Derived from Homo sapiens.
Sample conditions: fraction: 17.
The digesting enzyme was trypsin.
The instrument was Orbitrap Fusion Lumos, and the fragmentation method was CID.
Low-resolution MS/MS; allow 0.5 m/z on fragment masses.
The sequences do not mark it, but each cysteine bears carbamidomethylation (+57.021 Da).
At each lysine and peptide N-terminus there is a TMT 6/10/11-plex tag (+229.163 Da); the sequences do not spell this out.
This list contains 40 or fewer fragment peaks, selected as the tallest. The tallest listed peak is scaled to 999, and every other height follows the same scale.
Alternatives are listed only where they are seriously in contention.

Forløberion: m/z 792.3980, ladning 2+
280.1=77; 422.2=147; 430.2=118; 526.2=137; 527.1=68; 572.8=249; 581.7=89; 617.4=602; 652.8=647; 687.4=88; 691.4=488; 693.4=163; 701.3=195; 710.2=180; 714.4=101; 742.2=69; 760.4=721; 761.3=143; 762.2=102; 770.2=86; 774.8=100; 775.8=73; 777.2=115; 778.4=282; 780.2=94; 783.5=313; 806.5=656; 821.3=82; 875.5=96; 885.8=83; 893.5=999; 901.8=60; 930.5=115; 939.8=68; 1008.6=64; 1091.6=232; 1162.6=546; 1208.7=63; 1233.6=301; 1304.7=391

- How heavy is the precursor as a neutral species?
  1582.781 Da, calculated as (m/z − 1.00728) × 2.

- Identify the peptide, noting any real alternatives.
  NGYELSPTAAANF
Posterior probability: 99%
Could also be: none in contention

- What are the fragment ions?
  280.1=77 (y2); 422.2=147 (y4); 430.2=118 (?); 526.2=137 (?); 527.1=68 (?); 572.8=249 (?); 581.7=89 (?); 617.4=602 (?); 652.8=647 (?); 687.4=88 (?); 691.4=488 (y7); 693.4=163 (b4); 701.3=195 (?); 710.2=180 (?); 714.4=101 (?); 742.2=69 (?); 760.4=721 (?); 761.3=143 (?); 762.2=102 (?); 770.2=86 (?); 774.8=100 (?); 775.8=73 (?); 777.2=115 (?); 778.4=282 (y8); 780.2=94 (?); 783.5=313 (prec-H2O++); 806.5=656 (b5); 821.3=82 (?); 875.5=96 (b6-H2O); 885.8=83 (?); 893.5=999 (b6); 901.8=60 (?); 930.5=115 (?); 939.8=68 (?); 1008.6=64 (?); 1091.6=232 (b8); 1162.6=546 (b9); 1208.7=63 (?); 1233.6=301 (b10); 1304.7=391 (b11)

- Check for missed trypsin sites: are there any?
  Count: 0.